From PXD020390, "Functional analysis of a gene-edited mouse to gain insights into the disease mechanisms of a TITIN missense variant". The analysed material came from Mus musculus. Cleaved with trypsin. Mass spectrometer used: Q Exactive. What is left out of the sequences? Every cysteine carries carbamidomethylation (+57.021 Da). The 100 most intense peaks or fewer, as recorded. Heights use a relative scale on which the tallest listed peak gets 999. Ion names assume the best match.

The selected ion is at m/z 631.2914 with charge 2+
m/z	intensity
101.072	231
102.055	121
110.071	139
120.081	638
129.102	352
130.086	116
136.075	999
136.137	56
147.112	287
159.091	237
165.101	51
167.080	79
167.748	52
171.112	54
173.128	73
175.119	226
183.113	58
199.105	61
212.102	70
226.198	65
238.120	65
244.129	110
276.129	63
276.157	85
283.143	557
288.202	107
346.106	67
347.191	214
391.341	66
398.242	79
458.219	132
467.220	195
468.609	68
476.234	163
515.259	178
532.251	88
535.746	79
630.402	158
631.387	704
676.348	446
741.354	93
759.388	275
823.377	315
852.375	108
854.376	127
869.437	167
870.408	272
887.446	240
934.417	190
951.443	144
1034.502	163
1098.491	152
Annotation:
mz,ion
147.112,y1 +K
276.157,y2 +E
347.191,y3 +A
476.234,y4 +E
676.348,y6 +SL
823.377,y7 +M(+15.99)
951.443,y8 +Q
129.102,y1-H2O
130.086,y1-NH3
458.219,y4-H2O
759.388,y7-CH4SO
887.446,y8-CH4SO
934.417,y8-NH3
467.220,y8-H2O^2+
283.143,a2
101.072,Q immonium
102.055,E immonium
120.081,F immonium
136.075,Y immonium
Suggested sequence: YFQM(+15.99)SLEAEK 99%
Modifications: oxidation on M4 | Elemental formula: C56H84N12O19S | Theoretical neutral mass: 1260.5696 Da | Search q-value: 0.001 | From protein: Laminin subunit beta-1 (Lamb1, P02469) | Protein positions: 1324-1333 | Taxon: Mus musculus | Neutral mass: 1260.568 Da